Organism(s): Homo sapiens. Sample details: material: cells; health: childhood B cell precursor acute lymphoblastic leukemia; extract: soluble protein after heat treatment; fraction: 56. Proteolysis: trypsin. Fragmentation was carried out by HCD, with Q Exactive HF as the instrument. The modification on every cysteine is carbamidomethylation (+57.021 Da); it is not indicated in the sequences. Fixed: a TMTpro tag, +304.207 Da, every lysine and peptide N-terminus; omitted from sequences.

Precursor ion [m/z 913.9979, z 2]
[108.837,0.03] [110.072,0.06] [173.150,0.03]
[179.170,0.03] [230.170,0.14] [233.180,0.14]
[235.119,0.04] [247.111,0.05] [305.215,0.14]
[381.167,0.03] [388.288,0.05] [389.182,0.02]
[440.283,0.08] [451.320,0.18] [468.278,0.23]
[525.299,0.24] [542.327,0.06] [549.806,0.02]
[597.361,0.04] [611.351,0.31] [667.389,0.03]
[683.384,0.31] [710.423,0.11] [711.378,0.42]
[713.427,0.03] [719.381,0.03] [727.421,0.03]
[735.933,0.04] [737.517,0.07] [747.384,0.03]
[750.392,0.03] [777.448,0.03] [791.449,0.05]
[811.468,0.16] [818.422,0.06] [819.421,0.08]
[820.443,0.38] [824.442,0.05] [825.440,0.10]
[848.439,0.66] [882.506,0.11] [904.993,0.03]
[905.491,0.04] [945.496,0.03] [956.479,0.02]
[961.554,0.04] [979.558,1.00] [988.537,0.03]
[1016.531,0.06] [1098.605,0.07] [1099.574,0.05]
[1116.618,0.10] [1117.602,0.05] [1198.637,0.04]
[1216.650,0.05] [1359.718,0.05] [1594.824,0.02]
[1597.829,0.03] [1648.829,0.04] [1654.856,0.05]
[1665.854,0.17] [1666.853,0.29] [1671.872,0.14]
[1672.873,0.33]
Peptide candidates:
  YGWHPATVCK | 99%
Mods: only the fixed ones
Theoretical neutral mass: 1825.9795 Da
Explained intensity: 68%
Measured neutral mass: 1825.981 Da
Stretches of unproven order: none
Peaks accounted for:
[108.837,0.03][unknown] [110.072,0.06][imm H] [173.150,0.03][unknown]
[179.170,0.03][unknown] [230.170,0.14][unknown] [233.180,0.14][unknown]
[235.119,0.04][internal HP] [247.111,0.05][unknown] [305.215,0.14][intact tag]
[381.167,0.03][internal GWH] [388.288,0.05][unknown] [389.182,0.02][unknown]
[440.283,0.08][a1] [451.320,0.18][y1] [468.278,0.23][b1]
[525.299,0.24][b2] [542.327,0.06][unknown] [549.806,0.02][y7-H2O 2+]
[597.361,0.04][unknown] [611.351,0.31][y2] [667.389,0.03][unknown]
[683.384,0.31][a3] [710.423,0.11][y3] [711.378,0.42][b3]
[713.427,0.03][unknown] [719.381,0.03][unknown] [727.421,0.03][unknown]
[735.933,0.04][unknown] [737.517,0.07][unknown] [747.384,0.03][unknown]
[750.392,0.03][unknown] [777.448,0.03][unknown] [791.449,0.05][unknown]
[811.468,0.16][y4] [818.422,0.06][unknown] [819.421,0.08][unknown]
[820.443,0.38][a4] [824.442,0.05][unknown] [825.440,0.10][unknown]
[848.439,0.66][b4] [882.506,0.11][y5] [904.993,0.03][prec-H2O 2+]
[905.491,0.04][prec-NH3 2+] [945.496,0.03][b5] [956.479,0.02][unknown]
[961.554,0.04][y6-H2O] [979.558,1.00][y6] [988.537,0.03][a6]
[1016.531,0.06][b6] [1098.605,0.07][y7-H2O] [1099.574,0.05][b7-H2O]
[1116.618,0.10][y7] [1117.602,0.05][unknown] [1198.637,0.04][b8-H2O]
[1216.650,0.05][b8] [1359.718,0.05][y9] [1594.824,0.02][unknown]
[1597.829,0.03][unknown] [1648.829,0.04][unknown] [1654.856,0.05][unknown]
[1665.854,0.17][unknown] [1666.853,0.29][unknown] [1671.872,0.14][unknown]
[1672.873,0.33][unknown]